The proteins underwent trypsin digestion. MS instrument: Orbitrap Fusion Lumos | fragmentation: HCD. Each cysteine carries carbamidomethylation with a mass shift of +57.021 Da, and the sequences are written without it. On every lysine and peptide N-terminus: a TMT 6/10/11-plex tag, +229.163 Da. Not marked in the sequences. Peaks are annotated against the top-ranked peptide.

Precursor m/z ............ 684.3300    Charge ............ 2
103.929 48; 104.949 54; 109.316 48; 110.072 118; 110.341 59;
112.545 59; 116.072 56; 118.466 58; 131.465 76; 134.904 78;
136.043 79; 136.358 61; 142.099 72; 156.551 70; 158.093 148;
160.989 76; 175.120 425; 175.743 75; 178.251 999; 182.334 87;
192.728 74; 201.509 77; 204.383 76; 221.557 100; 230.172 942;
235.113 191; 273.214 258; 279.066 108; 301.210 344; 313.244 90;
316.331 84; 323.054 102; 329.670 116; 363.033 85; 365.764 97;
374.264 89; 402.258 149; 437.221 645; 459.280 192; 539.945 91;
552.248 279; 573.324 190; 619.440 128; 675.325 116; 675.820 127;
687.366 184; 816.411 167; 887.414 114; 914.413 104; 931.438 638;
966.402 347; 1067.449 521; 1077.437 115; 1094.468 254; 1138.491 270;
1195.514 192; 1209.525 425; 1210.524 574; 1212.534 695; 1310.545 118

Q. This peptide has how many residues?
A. 10 amino acid residues.

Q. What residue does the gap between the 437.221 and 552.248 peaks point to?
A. The distance between the peaks is 115.027, which fits the residue mass of aspartate (D), 115.027.

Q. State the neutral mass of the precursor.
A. Multiplying (m/z − 1.00728) by 2 gives a neutral mass of 1366.645 Da.

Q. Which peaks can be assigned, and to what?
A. 158.09 y1-NH3+; 175.12 y1+; 230.17 whole tag; 273.21 a1+; 279.07 internal-DM[Dioxidation]; 301.21 b1+; 374.26 a2+; 402.26 b2+; 437.22 y3+; 459.28 b3+; 552.25 y4+; 573.32 b4+; 675.33 parent-H2O++; 675.82 parent-NH3++; 687.37 b5+; 816.41 b6+; 914.41 b7-NH3+; 931.44 b7+; 966.40 y8+; 1067.45 y9+; 1077.44 b8-NH3+; 1094.47 b8+

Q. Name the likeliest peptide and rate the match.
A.
1) ATGNNEDM[Dioxidation]VR	90%

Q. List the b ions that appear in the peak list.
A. b1, b2, b3, b4, b5, b6, b7 and b8.

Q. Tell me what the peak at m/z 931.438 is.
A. The peak at m/z 931.438 belongs to b7+, i.e. the first 7 residues (ATGNNED), charge 1+.